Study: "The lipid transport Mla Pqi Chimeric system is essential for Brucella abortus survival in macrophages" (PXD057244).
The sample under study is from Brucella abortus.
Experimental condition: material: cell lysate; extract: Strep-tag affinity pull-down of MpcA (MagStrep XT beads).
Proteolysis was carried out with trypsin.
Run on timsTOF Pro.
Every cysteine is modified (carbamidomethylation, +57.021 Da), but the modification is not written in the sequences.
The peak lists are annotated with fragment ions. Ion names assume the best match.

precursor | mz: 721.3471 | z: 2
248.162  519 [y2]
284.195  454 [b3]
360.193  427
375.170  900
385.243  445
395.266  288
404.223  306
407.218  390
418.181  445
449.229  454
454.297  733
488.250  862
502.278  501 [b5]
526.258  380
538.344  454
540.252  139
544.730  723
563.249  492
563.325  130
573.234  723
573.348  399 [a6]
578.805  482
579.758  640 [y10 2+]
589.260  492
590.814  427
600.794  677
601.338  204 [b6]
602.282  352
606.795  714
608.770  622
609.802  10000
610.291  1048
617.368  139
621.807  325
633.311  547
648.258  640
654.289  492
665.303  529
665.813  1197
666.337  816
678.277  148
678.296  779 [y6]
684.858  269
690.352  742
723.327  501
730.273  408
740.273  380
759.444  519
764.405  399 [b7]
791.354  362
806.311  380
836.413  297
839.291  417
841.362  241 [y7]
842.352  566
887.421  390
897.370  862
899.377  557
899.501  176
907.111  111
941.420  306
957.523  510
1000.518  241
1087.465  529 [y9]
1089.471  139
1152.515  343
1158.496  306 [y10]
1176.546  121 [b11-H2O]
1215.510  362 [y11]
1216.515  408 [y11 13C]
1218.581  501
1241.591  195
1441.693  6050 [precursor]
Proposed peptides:
  LIGAM[Oxidation]VYDADETK (0.90)
Mods: oxidation on M5
Chemical formula: C62H100N14O23S
Precursor error: -0.7 ppm
Matched intensity: 24%
Bond coverage: 7 of 12
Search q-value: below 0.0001
Source protein: PRC-barrel domain-containing protein (BruAb1_1649, Q57BL5)
Neutral mass: 1440.680 Da
Stretches of unproven order: D8-E11, T12-K13